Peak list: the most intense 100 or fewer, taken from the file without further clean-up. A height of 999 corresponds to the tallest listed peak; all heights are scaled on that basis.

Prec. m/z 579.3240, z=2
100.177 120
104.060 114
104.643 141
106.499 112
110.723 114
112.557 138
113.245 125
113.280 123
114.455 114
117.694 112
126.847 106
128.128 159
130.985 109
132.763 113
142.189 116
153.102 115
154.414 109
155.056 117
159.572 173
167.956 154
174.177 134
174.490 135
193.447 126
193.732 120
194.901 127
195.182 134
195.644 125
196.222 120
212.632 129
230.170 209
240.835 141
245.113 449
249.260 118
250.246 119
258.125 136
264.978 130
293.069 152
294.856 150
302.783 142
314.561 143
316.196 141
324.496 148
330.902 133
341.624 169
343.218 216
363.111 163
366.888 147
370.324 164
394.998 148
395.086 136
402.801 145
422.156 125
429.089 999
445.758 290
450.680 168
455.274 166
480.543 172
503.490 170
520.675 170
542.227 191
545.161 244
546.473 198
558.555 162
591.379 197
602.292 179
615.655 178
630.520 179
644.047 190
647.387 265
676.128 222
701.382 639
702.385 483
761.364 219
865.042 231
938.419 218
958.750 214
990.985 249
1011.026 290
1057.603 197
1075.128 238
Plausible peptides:
* [+229.1629]-WIGDIVPE | 0.85
Modified residues: a TMT 6/10/11-plex tag on the N-terminus; Intensity explained: 13%; Cleavages seen: 2 of 7; Source protein: CutA divalent cation tolerance homolog (CUTA, A0A3Q2CUT2); Protein positions: 148-155
Peak identities: 128.13: reporter ion; 230.17: intact tag; 245.11: y2; 701.38: b4; 702.39: b4 13C

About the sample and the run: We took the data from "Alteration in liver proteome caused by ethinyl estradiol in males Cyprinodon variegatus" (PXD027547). Sample from Cyprinodon variegatus. Sample conditions: run type: fraction series; material: liver; sex: male; TMT mix: 5 ethinyl estradiol 100 ng/L pools and 5 solvent control (DMSO) pools; time: 7 days exposure. Digestion was done with trypsin. The instrument used was LTQ Orbitrap Elite.